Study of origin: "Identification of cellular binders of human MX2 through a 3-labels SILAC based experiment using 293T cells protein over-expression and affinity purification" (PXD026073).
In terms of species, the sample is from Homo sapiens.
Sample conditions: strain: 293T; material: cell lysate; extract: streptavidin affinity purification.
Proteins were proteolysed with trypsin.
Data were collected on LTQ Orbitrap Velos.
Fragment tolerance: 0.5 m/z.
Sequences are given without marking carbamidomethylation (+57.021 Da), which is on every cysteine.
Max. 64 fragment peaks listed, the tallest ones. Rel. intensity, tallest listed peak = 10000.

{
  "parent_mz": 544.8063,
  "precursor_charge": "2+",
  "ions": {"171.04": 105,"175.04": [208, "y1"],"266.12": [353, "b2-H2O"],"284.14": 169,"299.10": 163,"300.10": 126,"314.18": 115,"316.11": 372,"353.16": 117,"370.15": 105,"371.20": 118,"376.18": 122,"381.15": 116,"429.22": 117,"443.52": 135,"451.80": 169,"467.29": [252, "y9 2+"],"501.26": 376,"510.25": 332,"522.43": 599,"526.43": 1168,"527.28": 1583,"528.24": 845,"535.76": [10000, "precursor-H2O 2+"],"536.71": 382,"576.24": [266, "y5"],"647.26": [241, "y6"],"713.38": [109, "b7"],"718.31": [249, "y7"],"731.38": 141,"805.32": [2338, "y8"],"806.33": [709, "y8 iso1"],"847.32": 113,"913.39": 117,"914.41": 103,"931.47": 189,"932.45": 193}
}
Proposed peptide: [Acetyl]-LKSAASLNSR (prob. 85%)
PTMs: acetylation on the N-terminus | Molecular formula: C45H81N15O16 | Calculated monoisotopic mass: 1087.5986 Da | Precursor error: -0.5 ppm | Bond coverage: 7 of 9 | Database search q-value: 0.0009 | Protein match: Serine protease 1 (PRSS1, P00760) | Observed mass: 1087.598 Da